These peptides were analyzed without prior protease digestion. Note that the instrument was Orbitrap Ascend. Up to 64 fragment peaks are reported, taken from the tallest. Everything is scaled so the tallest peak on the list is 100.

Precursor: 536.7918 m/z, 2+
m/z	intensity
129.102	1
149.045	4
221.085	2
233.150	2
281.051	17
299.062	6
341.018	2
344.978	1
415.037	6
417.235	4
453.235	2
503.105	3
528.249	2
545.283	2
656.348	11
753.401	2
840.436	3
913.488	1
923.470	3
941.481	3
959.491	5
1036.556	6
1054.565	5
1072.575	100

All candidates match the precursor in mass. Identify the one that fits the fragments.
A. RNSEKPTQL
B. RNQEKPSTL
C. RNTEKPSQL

The peptide is RNQEKPSTL (B).

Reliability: firm
Ion assignments: y2+ 233.150, y4+ 417.235, b4+ 528.249, b5+ 656.348, b6+ 753.401, b7+ 840.436, b8+ 941.481, b8-H2O+ 923.470, a8+ 913.488, parent+ 1072.575